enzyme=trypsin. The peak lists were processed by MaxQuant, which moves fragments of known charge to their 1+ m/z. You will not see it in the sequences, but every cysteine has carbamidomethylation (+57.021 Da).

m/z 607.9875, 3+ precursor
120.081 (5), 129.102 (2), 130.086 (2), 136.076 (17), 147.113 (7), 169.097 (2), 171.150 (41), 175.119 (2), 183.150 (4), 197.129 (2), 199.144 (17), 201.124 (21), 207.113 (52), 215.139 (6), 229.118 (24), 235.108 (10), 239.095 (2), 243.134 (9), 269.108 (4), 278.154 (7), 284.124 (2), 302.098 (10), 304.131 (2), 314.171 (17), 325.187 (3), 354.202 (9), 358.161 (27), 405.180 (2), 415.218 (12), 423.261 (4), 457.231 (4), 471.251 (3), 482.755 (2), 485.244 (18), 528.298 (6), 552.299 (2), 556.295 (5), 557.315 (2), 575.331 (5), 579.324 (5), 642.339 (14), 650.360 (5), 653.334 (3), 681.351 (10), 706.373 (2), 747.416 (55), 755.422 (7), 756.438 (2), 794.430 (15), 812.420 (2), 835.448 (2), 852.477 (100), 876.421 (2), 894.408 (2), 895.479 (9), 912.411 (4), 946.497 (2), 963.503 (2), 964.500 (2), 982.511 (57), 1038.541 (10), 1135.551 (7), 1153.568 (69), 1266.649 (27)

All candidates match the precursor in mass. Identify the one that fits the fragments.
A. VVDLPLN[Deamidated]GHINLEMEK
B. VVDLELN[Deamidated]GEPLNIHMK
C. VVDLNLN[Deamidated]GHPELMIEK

Candidate B.

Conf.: very strong
Interpreted peaks:
- y1+, 147.113
- y2+, 278.154
- y3+, 415.218
- y4+, 528.298
- y5+, 642.339
- y6+, 755.422
- y7+, 852.477
- y9+, 1038.541
- y10+, 1153.568
- y11+, 1266.649
- b2+, 199.144
- b3+, 314.171
- b5+, 556.295
- y1-H2O+, 129.102
- y1-NH3+, 130.086
- y7-NH3+, 835.448
- y8-H2O+, 963.503
- y8-NH3+, 964.500
- y8-NH3++, 482.755
- y10-H2O+, 1135.551
- a2+, 171.150
- internal DL-CO, 201.124
- internal LE-CO, 215.139
- internal DL, 229.118
- internal LE, 243.134
- internal HM, 269.108
- internal GEP, 284.124
- internal N[Deamidated]GE, 302.098
- internal PLN, 325.187
- internal DLE, 358.161
- internal VDLE, 457.231
- internal PLNIH, 575.331
- internal PLNIHM, 706.373